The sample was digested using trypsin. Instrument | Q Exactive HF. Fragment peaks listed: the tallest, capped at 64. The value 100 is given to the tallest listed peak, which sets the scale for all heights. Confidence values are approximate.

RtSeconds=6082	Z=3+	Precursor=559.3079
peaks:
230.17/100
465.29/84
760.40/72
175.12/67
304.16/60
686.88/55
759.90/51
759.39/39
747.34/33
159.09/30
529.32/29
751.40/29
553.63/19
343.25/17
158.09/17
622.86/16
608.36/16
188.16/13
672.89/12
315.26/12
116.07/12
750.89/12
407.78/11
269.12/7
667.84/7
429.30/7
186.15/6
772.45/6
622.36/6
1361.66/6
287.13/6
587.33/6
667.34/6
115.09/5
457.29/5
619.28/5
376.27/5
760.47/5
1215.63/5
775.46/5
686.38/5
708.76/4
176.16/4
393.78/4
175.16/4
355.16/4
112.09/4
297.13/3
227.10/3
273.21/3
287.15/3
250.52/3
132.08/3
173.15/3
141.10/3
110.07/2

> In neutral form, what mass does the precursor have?
1674.902 Da, from (m/z − 1.00728) × 3.

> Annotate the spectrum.
y1 (175.12) | y2 (304.16) | y4 (619.28) | y5 (747.34) | y8^2+ (667.34) | b1 (343.25) | b2 (457.29) | b3^2+ (407.78) | b4^2+ (465.29) | b5^2+ (529.32) | b6^2+ (622.36) | b7^2+ (686.88) | b8^2+ (751.40) | y1-17 (158.09) | y2-17 (287.13) | a1 (315.26) | a2 (429.30) | precursor-17^3+ (553.63) | internal NK[+229.1629]D (587.33) | immonium R-17 (112.09) | immonium W (159.09) | intact tag (230.17) | y8^2+ iso1 (667.84)

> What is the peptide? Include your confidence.
[+229.1629]-LNK[+229.1629]DQWEER, probability 99%

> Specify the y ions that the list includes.
y1, y2, y4, y5 and y8.

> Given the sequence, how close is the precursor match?
The calculated m/z comes out at 559.3104, for an error of -4.6 ppm.

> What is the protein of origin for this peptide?
Moesin (Msn, P26041, Mus musculus), residues 163 to 171 (other genes whose proteins hold it: 1).